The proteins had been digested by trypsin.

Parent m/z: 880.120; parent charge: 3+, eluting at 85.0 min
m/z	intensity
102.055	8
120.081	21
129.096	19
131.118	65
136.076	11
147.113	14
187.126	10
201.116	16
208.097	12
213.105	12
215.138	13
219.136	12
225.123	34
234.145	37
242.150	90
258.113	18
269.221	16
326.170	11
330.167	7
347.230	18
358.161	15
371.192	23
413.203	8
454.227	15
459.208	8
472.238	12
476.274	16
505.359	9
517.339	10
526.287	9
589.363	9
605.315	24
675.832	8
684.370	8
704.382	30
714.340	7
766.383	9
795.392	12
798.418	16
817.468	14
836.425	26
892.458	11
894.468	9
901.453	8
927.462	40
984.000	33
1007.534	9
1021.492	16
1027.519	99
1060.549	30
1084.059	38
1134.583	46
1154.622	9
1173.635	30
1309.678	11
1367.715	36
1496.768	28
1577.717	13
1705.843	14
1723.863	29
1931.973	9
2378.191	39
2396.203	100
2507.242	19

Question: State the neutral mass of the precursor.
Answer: 2637.338 Da, from (m/z − 1.00728) × 3.

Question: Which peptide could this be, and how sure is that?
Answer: LQETLSLEEVEGHLNEIVEEISK
Probability correct: 99%

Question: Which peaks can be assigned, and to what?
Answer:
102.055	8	imm(E)
120.081	21	?
129.096	19	?
131.118	65	?
136.076	11	?
147.113	14	y1
187.126	10	?
201.116	16	?
208.097	12	?
213.105	12	?
215.138	13	TL internal
219.136	12	?
225.123	34	b2-NH3
234.145	37	y2
242.150	90	b2
258.113	18	?
269.221	16	?
326.170	11	?
330.167	7	SLE internal
347.230	18	y3
358.161	15	EEV internal
371.192	23	b3
413.203	8	?
454.227	15	b4-H2O
459.208	8	SLEE internal
472.238	12	b4
476.274	16	y4
505.359	9	?
517.339	10	?
526.287	9	?
589.363	9	?
605.315	24	y5
675.832	8	?
684.370	8	y12^2+
704.382	30	y6
714.340	7	?
766.383	9	?
795.392	12	?
798.418	16	y14^2+
817.468	14	y7
836.425	26	?
892.458	11	?
894.468	9	?
901.453	8	?
927.462	40	y16^2+
984.000	33	y17^2+
1007.534	9	?
1021.492	16	?
1027.519	99	y18^2+
1060.549	30	y9
1084.059	38	y19^2+
1134.583	46	y20^2+
1154.622	9	?
1173.635	30	y10
1309.678	11	?
1367.715	36	y12
1496.768	28	y13
1577.717	13	?
1705.843	14	?
1723.863	29	?
1931.973	9	?
2378.191	39	?
2396.203	100	?
2507.242	19	y22-H2O